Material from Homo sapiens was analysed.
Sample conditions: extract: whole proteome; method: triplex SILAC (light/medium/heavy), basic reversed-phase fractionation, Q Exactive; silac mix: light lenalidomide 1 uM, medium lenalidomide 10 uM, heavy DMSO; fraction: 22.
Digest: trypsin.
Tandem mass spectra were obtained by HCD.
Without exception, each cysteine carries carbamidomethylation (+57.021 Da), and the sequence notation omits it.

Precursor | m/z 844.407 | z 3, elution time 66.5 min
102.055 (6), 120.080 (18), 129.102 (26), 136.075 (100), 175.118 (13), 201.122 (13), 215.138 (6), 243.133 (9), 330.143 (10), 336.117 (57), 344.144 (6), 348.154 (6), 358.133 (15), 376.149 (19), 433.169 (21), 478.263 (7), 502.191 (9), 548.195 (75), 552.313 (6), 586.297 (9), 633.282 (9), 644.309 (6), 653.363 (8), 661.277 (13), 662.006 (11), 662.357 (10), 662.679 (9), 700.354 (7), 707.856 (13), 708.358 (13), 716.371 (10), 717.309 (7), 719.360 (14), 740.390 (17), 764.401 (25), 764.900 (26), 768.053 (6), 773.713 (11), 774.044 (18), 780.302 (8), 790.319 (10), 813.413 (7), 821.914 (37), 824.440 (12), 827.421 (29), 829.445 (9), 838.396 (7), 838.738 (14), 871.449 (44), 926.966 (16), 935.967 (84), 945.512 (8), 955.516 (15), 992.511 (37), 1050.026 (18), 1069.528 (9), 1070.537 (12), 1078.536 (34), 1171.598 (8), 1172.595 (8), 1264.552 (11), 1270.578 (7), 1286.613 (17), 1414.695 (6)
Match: (pyro)-QTYGDIEVDLKDTDKSSTYTLR
Est. probability: 0.99
Mods: cyclisation to pyroglutamate on the N-terminus
Theoretical neutral mass: 2530.2075 Da
Bond coverage: 18 of 21
Source protein: Receptor-type tyrosine-protein phosphatase C (PTPRC, P08575)
Protein positions: 1081-1102
Observed mass: 2530.199 Da
Residues whose order the peaks leave open: Q1-T2, Y19-L21
Identified fragments:
102.055 6 immonium E
120.080 18 ?
129.102 26 ?
136.075 100 immonium Y
175.118 13 y1
201.122 13 ?
215.138 6 internal TL
243.133 9 internal IE
330.143 10 ?
336.117 57 internal YGD
344.144 6 internal EVD
348.154 6 a3
358.133 15 b3-18
376.149 19 b3
433.169 21 b4
478.263 7 y8(2+)
502.191 9 ?
548.195 75 b5
552.313 6 y4
586.297 9 y10(2+)
633.282 9 a6
644.309 6 ?
653.363 8 y5
661.277 13 b6
662.006 11 ?
662.357 10 ?
662.679 9 ?
700.354 7 ?
707.856 13 y12(2+)
708.358 13 y12(2+) isotope
716.371 10 ?
717.309 7 ?
719.360 14 y19(3+)
740.390 17 y6
764.401 25 y13(2+)
764.900 26 y13(2+) isotope
768.053 6 ?
773.713 11 y20(3+)
774.044 18 y20(3+) isotope
780.302 8 ?
790.319 10 b7
813.413 7 ?
821.914 37 y14(2+)
824.440 12 ?
827.421 29 y7
829.445 9 ?
838.396 7 precursor-18(3+)
838.738 14 precursor-17(3+)
871.449 44 y15(2+)
926.966 16 y16-18(2+)
935.967 84 y16(2+)
945.512 8 ?
955.516 15 y8
992.511 37 y17(2+)
1050.026 18 y18(2+)
1069.528 9 y19-18(2+)
1070.537 12 y9
1078.536 34 y19(2+)
1171.598 8 y10
1172.595 8 y10 isotope
1264.552 11 ?
1270.578 7 ?
1286.613 17 y11
1414.695 6 y12